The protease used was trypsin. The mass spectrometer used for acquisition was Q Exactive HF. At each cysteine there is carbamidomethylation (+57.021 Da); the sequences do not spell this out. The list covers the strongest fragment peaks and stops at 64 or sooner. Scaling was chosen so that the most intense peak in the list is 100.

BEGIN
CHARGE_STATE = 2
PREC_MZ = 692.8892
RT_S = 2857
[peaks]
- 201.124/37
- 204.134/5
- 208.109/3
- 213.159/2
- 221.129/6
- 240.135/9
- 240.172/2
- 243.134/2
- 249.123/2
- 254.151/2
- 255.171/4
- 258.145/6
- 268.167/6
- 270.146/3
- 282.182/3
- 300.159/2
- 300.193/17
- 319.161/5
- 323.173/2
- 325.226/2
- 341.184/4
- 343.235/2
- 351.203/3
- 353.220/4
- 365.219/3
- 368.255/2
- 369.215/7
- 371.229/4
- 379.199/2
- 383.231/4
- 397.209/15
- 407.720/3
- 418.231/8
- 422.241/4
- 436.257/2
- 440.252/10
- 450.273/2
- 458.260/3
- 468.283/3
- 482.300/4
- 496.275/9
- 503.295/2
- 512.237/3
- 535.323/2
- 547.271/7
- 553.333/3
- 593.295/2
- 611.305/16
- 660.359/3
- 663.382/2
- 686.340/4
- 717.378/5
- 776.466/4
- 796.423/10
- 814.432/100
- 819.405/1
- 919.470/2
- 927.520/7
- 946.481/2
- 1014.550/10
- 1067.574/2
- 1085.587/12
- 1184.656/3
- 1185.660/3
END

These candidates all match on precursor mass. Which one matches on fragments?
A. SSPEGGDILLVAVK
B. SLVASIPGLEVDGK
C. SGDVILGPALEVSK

(B)

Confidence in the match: 99%
Interpreted peaks:
  201.124 b2
  204.134 y2
  213.159 internal LV
  240.135 internal VAS-18
  243.134 internal LE
  258.145 internal VAS
  268.167 internal IPG
  282.182 b3-18
  300.193 b3
  319.161 y3
  343.235 a4
  353.220 b4-18
  369.215 internal ASIP
  371.229 b4
  397.209 internal PGLE
  407.720 y8^2
  418.231 y4
  440.252 b5-18
  458.260 b5
  496.275 internal PGLEV
  547.271 y5
  553.333 b6-18
  611.305 internal PGLEVD
  660.359 y6
  717.378 y7
  796.423 y8-18
  814.432 y8
  927.520 y9
  1014.550 y10
  1067.574 y11-18
  1085.587 y11
  1184.656 y12
  1185.660 y12 13C